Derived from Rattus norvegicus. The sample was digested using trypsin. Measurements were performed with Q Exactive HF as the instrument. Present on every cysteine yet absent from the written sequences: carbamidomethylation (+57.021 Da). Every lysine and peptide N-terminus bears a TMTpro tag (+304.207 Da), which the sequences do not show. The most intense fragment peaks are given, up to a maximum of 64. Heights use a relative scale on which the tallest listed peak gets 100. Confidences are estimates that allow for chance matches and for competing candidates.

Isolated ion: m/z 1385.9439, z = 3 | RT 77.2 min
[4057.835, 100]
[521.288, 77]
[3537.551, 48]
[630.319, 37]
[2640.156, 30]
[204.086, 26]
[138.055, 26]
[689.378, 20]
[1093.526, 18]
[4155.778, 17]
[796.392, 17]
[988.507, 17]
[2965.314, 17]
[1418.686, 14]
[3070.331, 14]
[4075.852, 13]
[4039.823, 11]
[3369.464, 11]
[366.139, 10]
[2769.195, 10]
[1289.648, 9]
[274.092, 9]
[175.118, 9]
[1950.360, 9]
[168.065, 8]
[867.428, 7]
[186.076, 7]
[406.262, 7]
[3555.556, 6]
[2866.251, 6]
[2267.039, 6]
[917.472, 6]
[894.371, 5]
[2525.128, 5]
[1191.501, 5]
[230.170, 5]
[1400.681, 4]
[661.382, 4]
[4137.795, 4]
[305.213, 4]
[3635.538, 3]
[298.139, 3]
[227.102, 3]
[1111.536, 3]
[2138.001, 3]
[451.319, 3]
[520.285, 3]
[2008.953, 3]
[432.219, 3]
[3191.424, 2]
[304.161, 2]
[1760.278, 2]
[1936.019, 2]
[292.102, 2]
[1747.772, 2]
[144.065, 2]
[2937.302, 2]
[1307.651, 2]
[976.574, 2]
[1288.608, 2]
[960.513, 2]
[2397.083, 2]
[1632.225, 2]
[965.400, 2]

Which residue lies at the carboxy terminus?
R (arginine).

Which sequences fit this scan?
TDPAPMAPPPRGEEEEEEEEDEPVPEAPS(ph)PTQER (prob. 99%)

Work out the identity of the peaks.
y1 (175.118); internal-EP (227.102); internal-PEA (298.139); y2 (304.161); whole tag (305.213); b1 (406.262); y3 (432.219); b2 (521.288); y5 (630.319); a4 (661.382); b4 (689.378); y7-H3PO4 (796.392); y8-H3PO4 (867.428); y7 (894.371); b6 (917.472); a7 (960.513); y8 (965.400); b7 (988.507); y10-H3PO4 (1093.526); y10 (1191.501); y12-H3PO4 (1289.648); y13-H3PO4 (1418.686); b16 (2008.953); b17 (2138.001); b18 (2267.039); b20 (2525.128); b21 (2640.156); b22 (2769.195); b23 (2866.251); b24 (2965.314); y27-H3PO4 (3070.331); b26 (3191.424); y30-H3PO4 (3369.464); y32-H3PO4 (3537.551); y32 (3635.538)

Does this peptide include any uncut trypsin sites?
1 in total, after R11.

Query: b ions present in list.
b1, b2, b4, b6, b7, b16, b17, b18, b20, b21, b22, b23, b24 and b26.